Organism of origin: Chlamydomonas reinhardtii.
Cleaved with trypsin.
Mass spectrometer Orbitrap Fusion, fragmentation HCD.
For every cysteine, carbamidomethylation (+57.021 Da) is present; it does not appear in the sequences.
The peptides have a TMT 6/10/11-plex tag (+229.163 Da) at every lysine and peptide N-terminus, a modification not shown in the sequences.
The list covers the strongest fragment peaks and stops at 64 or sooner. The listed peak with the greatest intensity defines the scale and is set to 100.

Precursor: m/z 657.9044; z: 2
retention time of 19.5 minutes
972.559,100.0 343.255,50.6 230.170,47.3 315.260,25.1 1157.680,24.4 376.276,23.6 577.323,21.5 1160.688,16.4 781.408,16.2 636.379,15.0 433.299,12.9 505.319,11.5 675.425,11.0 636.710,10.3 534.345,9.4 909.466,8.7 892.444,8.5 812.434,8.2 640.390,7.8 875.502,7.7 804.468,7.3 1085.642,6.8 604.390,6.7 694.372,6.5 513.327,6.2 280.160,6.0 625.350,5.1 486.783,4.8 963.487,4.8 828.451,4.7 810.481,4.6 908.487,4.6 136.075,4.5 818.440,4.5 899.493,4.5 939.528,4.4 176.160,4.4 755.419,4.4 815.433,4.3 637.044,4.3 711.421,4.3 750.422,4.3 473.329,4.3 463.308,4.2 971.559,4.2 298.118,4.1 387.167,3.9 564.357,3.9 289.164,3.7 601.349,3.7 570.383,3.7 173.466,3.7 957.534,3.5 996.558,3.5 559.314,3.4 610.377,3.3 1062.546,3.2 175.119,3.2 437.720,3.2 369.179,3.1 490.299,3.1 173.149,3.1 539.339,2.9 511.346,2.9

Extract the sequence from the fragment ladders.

The 2+ precursor ion, m/z 657.9044, has neutral mass 1313.794 Da.

Stepping through the y ions from the C-terminus, beginning from water plus a proton (19.018):
y1 376.276: +357.258 = K(+229.16)
y2 505.319: +129.043 = E
y3 604.390: +99.071 = V
y4 675.425: +71.035 = A
y5 804.468: +129.043 = E
y6 875.502: +71.034 = A
y7 972.559: +97.057 = P
How far from the last y ion to MH+? 342.24 = L/I with the terminal +229.16

The b ladder begins at 1.007 (a proton) and is read from the N-terminus:
b1 343.255: +342.248 = L/I with the terminal +229.16
b3 511.346: +168.091 = a gap that could be A + P
b4 640.390: +129.044 = E
b5 711.421: +71.031 = A
b7 939.528: +228.107 = a gap that could be D + L/I, or E + V, or M + P
Gap from the last b ion to MH+ - H2O: 357.26 = K(+229.16)

The peptide matched here is LPAEAVEK; its mass is calculated as 1313.796 Da. The masses do not tell L from I, so that choice is not read from the ladders.

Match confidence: near certain, 99%
Fragment ions: 376.28: y1+, 505.32: y2+, 604.39: y3+, 675.43: y4+, 804.47: y5+, 875.50: y6+, 972.56: y7+, 486.78: y7++, 343.26: b1+, 511.35: b3+, 640.39: b4+, 711.42: b5+, 939.53: b7+, 315.26: a1+, 369.18: int. PAEA, 230.17: intact tag